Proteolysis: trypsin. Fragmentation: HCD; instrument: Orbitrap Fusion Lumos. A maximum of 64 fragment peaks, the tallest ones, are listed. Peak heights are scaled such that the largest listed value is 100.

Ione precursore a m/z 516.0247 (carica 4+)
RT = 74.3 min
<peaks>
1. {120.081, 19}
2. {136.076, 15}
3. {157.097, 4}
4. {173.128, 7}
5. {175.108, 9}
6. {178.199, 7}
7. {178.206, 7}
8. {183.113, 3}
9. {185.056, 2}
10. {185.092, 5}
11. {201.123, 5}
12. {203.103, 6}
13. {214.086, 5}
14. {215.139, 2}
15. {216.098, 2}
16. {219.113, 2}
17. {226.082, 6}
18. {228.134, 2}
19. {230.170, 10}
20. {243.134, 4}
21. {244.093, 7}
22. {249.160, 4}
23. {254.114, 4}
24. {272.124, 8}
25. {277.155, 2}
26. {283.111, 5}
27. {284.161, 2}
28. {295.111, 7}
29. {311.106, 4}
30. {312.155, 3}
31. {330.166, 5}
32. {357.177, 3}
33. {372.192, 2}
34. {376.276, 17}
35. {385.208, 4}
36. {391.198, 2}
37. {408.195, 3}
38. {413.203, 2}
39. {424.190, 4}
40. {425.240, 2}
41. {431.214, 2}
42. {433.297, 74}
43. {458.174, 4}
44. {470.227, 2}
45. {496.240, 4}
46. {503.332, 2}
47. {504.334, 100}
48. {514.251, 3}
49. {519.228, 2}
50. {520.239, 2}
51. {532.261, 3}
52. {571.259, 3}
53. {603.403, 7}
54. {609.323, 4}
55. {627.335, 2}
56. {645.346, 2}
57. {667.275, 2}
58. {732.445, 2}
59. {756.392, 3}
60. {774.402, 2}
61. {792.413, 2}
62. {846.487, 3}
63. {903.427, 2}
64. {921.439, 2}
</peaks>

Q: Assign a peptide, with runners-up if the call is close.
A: TTSLELFM(+15.99)YLNEVAGK(+229.16) - 0.99

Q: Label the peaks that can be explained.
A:
120.081: immonium F
136.076: immonium Y
173.128: internal SL-CO
175.108: a2
183.113: internal SL-H2O
185.092: b2-H2O
201.123: internal SL
203.103: b2
215.139: internal LE-CO
216.098: internal NE-CO
226.082: internal NE-H2O
228.134: internal LN
230.170: whole tag
243.134: internal LE
244.093: internal NE
249.160: internal YL-CO
272.124: b3-H2O
277.155: internal YL
283.111: internal M(+15.99)Y-CO
295.111: internal FM(+15.99)
311.106: internal M(+15.99)Y
312.155: internal SLE-H2O
330.166: internal SLE
357.177: internal LNE
376.276: y1
385.208: b4-H2O
391.198: internal YLN
408.195: internal LFM(+15.99)
424.190: internal M(+15.99)YL
431.214: internal TSLE
433.297: y2
458.174: internal FM(+15.99)Y
504.334: y3
514.251: b5-H2O
520.239: internal YLNE
532.261: b5
571.259: internal LFM(+15.99)Y
603.403: y4
627.335: b6-H2O
645.346: b6
732.445: y5
774.402: b7-H2O
792.413: b7
846.487: y6
921.439: b8-H2O

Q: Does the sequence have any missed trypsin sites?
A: The peptide contains none.